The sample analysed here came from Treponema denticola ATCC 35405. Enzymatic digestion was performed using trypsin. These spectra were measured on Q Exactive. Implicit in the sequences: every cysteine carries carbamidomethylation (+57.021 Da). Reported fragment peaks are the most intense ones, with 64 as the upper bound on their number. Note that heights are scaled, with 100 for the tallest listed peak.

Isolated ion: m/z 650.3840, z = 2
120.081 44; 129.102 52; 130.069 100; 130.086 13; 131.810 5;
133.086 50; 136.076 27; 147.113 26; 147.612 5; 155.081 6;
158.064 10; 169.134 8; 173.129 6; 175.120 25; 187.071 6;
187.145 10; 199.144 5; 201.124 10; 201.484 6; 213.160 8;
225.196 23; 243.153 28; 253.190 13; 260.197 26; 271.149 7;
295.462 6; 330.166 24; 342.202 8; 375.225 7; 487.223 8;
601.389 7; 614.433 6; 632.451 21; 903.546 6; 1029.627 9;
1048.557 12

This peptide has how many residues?
A total of 11 residues.

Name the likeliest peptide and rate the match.
[Delta:H(2)C(2)]-MLSELVLLDLK
Reliability: 90%

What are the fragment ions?
129.102 = y1-H2O; 130.069 = a1; 130.086 = y1-NH3; 147.113 = y1; 158.064 = b1; 243.153 = a2; 260.197 = y2; 271.149 = b2; 330.166 = int. LSE; 342.202 = int. ELV; 375.225 = y3; 487.223 = b4; 601.389 = y5; 1029.627 = y9